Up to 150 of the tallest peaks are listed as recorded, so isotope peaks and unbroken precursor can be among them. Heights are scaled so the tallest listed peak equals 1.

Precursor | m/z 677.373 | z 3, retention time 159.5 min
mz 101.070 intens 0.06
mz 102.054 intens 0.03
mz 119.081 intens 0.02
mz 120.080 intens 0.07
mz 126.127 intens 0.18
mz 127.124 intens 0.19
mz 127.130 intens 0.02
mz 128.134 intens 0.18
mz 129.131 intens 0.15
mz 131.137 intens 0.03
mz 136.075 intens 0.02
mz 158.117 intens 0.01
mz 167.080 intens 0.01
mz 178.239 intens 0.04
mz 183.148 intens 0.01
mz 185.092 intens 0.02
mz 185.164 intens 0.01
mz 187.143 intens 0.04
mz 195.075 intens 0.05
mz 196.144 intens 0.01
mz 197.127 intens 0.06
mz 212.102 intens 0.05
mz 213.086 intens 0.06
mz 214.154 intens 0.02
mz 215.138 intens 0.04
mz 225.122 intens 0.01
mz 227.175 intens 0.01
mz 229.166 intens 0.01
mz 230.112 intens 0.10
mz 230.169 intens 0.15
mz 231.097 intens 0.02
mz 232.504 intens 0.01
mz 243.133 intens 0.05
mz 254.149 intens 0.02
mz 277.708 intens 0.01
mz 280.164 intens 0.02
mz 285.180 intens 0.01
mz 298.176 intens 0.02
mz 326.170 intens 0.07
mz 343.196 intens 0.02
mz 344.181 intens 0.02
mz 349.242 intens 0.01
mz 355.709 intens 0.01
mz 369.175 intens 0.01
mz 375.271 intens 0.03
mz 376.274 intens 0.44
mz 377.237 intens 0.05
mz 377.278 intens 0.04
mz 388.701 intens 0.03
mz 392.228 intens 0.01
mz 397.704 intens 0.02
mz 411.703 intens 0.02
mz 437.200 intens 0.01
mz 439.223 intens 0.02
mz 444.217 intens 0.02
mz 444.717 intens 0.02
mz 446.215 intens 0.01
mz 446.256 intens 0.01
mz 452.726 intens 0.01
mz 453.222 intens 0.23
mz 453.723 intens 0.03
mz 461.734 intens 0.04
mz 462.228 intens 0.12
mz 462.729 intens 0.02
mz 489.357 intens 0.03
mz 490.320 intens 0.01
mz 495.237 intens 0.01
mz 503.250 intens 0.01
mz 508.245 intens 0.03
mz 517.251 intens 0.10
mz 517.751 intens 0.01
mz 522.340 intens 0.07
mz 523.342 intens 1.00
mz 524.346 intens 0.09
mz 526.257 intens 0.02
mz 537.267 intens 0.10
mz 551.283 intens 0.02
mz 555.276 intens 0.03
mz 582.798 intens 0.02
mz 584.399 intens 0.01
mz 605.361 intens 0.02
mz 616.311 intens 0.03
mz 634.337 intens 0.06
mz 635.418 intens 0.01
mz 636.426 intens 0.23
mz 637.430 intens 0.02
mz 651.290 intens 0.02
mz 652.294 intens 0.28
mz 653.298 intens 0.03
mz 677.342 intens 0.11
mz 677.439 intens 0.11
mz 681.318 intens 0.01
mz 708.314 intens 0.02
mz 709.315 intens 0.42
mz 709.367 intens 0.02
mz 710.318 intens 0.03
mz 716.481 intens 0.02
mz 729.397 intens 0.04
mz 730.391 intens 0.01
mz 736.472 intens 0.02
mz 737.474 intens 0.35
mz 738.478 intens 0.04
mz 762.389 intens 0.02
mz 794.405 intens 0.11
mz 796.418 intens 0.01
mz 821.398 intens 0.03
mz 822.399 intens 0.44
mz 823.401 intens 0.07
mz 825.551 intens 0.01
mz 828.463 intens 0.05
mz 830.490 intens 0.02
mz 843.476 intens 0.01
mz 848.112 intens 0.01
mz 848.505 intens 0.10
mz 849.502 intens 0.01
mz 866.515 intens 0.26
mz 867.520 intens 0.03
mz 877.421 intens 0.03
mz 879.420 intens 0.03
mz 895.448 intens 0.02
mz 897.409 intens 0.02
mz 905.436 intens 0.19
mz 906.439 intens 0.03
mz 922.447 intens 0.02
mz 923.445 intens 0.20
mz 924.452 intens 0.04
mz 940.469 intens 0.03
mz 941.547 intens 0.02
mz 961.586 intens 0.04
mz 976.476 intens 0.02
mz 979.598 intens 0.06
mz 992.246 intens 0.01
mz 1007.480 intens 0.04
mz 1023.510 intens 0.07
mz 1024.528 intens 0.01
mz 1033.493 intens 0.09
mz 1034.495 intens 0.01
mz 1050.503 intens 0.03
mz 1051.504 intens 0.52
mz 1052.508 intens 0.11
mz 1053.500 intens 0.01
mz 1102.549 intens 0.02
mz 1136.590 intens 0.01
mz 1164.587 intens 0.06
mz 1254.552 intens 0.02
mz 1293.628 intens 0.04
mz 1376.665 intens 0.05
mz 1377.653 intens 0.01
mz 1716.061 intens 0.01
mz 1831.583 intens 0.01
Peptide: [TMT6plex]-FC[Carbamidomethyl]N[Deamidated]GLTQIETLFK[TMT6plex], 99%
PTMs: a TMT 6/10/11-plex tag on the N-terminus, carbamidomethylation on C2, deamidation on N3 and a TMT 6/10/11-plex tag on K13; Calculated mass: 2029.0960 Da; Measured neutral mass: 2029.097 Da
Fragment matches:
523.342 y(2)
1051.504 b(7)
822.399 b(5)
376.274 y(1)
709.315 b(4)
737.474 y(4)
652.294 b(3)
866.515 y(5)
636.426 y(3)
923.445 b(6)
905.436 b(6)-H2O
127.124 reporter ion
128.134 reporter ion
126.127 reporter ion
129.131 reporter ion
230.169 whole tag
794.405 a(5)
1052.508 b(7) isotope
230.112 int. TQ
537.267 b(2)
848.505 y(5)-H2O
524.346 y(2) isotope
1033.493 b(7)-H2O
326.170 int. IET-H2O
120.080 immonium F
823.401 b(5) isotope
1023.510 a(7)
101.070 immonium Q
979.598 y(6)
197.127 int. LT-H2O
213.086 int. ET-H2O
1164.587 b(8)
212.102 int. TQ-H2O
243.133 int. IE
377.237 b(1)
1376.665 b(10)-H2O
187.143 int. LT-CO
215.138 int. LT
738.478 y(4) isotope
924.452 b(6) isotope
1293.628 b(9)
377.278 y(1) isotope
961.586 y(6)-H2O
653.298 b(3) isotope
710.318 b(4) isotope
867.520 y(5) isotope
131.137 reporter ion
906.439 b(6)-H2O isotope
102.054 immonium E
895.448 a(6)
344.181 int. IET
637.430 y(3) isotope
127.130 reporter ion
343.196 int. LTQ
231.097 int. ET
1136.590 a(8)
1053.500 b(7) 2nd isotope
849.502 y(5)-H2O isotope
681.318 a(4)
1024.528 a(7) isotope
349.242 a(1)
1377.653 b(10)-H2O isotope
225.122 int. IE-H2O
1034.495 b(7)-H2O isotope

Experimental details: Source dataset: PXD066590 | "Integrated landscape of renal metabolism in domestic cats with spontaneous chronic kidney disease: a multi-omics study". The specimen is from Felis catus. Experimental condition: material: kidney cortex. Cleavage enzyme: trypsin. Acquired on Orbitrap Fusion Lumos.